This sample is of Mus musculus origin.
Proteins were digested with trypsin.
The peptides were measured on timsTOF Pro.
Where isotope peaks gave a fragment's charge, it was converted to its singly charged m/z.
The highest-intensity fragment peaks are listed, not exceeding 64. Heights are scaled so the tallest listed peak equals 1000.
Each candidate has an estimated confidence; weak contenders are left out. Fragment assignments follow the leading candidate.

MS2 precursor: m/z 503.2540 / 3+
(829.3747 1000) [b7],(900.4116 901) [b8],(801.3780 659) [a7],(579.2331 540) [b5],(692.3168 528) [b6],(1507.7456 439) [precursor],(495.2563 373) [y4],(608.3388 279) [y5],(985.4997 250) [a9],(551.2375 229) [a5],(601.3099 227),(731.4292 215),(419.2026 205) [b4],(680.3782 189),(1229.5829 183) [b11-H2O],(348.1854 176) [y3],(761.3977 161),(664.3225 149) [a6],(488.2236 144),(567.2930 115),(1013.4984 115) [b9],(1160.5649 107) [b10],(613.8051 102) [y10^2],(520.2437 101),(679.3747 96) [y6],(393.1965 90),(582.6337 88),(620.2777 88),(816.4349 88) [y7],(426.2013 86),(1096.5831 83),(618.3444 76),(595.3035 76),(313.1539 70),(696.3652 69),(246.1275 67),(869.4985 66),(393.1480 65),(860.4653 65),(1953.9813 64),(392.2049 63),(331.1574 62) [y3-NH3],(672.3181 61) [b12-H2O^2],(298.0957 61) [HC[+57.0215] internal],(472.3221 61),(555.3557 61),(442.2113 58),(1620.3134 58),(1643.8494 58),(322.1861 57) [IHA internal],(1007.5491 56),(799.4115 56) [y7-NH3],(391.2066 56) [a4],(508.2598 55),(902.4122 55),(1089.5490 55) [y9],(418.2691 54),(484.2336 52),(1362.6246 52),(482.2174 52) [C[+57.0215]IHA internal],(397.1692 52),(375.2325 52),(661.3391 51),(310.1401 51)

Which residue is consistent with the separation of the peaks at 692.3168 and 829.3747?
The gap amounts to 137.0579; the matching residue is histidine (H) at residue mass 137.0589.

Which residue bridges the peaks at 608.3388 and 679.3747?
A residue mass of 71.0371, that of alanine (A), matches the observed gap of 71.0359.

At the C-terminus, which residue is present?
Lysine, written K.

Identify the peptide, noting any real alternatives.
[-17.0265]-QAVHC[+57.0215]IHAIFSNK
How sure: 0.99

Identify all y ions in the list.
y3, y4, y5, y6, y7, y9 and y10.

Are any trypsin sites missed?
Count: 0.